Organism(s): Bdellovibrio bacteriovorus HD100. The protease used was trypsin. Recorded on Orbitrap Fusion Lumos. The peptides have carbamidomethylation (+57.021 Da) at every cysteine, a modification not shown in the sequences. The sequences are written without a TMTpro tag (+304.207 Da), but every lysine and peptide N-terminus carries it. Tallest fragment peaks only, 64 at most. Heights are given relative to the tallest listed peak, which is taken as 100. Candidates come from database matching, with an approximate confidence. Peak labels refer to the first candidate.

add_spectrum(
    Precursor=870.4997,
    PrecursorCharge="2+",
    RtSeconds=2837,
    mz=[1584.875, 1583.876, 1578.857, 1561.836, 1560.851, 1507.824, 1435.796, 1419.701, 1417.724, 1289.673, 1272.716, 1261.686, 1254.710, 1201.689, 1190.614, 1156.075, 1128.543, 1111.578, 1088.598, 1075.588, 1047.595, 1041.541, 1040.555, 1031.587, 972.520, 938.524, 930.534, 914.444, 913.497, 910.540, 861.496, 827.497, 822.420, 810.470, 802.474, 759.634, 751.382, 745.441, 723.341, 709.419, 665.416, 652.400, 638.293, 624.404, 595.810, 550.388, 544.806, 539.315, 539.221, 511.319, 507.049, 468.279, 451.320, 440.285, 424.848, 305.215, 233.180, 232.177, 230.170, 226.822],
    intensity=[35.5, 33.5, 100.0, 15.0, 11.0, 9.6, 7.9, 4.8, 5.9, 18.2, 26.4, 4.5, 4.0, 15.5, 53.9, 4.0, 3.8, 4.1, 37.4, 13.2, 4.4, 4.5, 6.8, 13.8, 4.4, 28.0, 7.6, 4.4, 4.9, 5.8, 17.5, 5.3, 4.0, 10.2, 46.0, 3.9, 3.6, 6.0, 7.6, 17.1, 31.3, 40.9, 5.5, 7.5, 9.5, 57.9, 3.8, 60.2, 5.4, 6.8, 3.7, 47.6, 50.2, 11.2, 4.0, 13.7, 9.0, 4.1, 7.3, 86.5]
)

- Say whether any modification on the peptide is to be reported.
  Negative.

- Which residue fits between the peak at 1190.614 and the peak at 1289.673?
  Spacing 99.059 -> valine (V), residue mass 99.068.

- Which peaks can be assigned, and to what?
  451.320  y1 +K
550.388  y2 +V
665.416  y3 +D
802.474  y4 +H
930.534  y5 +Q
1031.587  y6 +T
1088.598  y7 +G
544.806  y7^2
1201.689  y8 +I
1272.716  y9 +A
468.279  b1 +Y
539.315  b2 +A
652.400  b3 +I
709.419  b4 +G
810.470  b5 +T
938.524  b6 +Q
1075.588  b7 +H
1190.614  b8 +D
595.810  b8^2
1289.673  b9 +V
1254.710  y9-H2O
440.285  a1
511.319  a2
624.404  a3
1047.595  a7
1261.686  a9
861.496  p-H2O^2
305.215  whole tag

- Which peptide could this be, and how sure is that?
  YAIGTQHDVK, 99%

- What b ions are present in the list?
  b1, b2, b3, b4, b5, b6, b7, b8 and b9.